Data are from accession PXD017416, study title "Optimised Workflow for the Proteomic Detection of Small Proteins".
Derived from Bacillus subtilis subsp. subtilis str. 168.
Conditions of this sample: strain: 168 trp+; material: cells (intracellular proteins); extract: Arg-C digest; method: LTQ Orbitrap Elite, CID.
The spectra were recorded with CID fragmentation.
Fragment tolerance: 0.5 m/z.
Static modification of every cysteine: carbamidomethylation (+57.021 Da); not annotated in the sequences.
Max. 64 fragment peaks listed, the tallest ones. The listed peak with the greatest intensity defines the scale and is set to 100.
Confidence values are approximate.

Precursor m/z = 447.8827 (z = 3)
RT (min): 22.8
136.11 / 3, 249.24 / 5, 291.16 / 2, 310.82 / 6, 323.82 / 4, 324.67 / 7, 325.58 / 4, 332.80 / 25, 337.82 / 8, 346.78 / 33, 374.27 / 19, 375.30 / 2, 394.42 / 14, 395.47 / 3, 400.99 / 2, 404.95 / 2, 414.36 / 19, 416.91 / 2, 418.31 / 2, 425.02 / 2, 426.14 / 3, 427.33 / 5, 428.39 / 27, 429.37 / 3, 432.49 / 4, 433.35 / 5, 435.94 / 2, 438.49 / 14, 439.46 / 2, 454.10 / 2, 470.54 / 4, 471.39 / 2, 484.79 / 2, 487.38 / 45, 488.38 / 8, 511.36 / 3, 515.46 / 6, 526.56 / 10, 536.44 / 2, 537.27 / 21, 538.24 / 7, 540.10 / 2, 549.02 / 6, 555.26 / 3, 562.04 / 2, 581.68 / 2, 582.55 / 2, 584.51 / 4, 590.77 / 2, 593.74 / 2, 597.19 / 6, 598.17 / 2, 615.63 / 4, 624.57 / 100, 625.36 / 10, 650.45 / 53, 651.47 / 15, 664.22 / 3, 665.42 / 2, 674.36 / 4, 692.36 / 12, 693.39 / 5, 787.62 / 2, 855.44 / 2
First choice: FPQNYFCIPR
Estimated probability: 90%
Calculated monoisotopic mass: 1340.6336 Da | Mass error: -5.4 ppm | Explained intensity: 35% | Bond coverage: 3 of 9 | Source protein: DOD-type homing endonuclease domain-containing protein (B4122_1234, A0AAP1H7Y3) | Protein's organism: Bacillus subtilis | Order taken from the database: F1-N4, F6-P9
Annotation: 692.36 -> y5, 346.78 -> y5^2, 428.39 -> y6^2 +Y, 487.38 -> b4, 650.45 -> b5 +Y, 584.51 -> b9^2, 136.11 -> Y immonium, 488.38 -> b4 13C, 651.47 -> b5 13C, 693.39 -> y5 13C